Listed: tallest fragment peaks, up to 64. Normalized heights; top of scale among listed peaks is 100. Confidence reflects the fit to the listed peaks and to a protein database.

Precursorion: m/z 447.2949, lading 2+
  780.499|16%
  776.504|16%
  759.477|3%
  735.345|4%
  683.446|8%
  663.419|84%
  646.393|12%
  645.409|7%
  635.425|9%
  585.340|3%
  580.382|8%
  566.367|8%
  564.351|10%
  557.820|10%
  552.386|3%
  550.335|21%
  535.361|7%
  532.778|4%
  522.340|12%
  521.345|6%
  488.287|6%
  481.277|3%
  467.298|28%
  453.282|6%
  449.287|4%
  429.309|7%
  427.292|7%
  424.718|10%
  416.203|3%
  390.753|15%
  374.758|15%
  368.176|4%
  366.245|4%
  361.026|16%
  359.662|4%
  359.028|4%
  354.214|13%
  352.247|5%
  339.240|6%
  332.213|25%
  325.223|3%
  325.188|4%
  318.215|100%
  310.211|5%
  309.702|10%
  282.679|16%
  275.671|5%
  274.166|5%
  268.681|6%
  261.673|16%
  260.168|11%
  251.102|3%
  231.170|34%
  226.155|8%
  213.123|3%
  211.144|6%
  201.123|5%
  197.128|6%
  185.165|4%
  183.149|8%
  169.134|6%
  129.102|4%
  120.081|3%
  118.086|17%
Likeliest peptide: LPKQPVIV (prob. 99%)
Elemental formula: C43H76N10O10
Monoisotopic mass: 892.5746 Da
Bonds covered: 7 of 7
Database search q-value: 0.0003
Protein match: Large ribosomal subunit protein uL15 (RPL27A, P46776)
Measured neutral mass: 892.575 Da
Residues the ladder does not order: none
Assigned peaks: [(118.09, "y1 +V"), (231.17, "y2 +I"), (427.29, "y4 +PV"), (683.45, "y6 +KQ"), (780.50, "y7 +P"), (390.75, "y7^2"), (211.14, "b2 +LP"), (339.24, "b3 +K"), (467.30, "b4 +Q"), (564.35, "b5 +P"), (282.68, "b5^2"), (663.42, "b6 +V"), (332.21, "b6^2"), (776.50, "b7 +I"), (449.29, "b4-H2O"), (274.17, "b5-NH3^2"), (645.41, "b6-H2O"), (646.39, "b6-NH3"), (759.48, "b7-NH3"), (183.15, "a2"), (635.43, "a6"), (169.13, "int. PV-CO"), (197.13, "int. PV"), (226.16, "int. PK"), (310.21, "int. PVI"), (325.19, "int. QPV"), (354.21, "int. PKQ"), (453.28, "int. KQPV"), (550.34, "int. PKQPV")]

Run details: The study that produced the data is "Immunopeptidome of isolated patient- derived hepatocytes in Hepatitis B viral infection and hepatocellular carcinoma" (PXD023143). The material is from Homo sapiens. HLA-I immunoprecipitation from isolated hepatocytes; peptides eluted with 0.15% TFA, 10 kDa filtered, C18/HLB desalted; nanoLC (50 cm C18, 2 h gradient) on Orbitrap Fusion Lumos, positive mode, DDA with HCD fragmentation. Experimental condition: extract: HLA-I bound peptides (immunoprecipitation). No protease step here; the peptides were measured undigested. Instrument and fragmentation method: Orbitrap Fusion Lumos, HCD.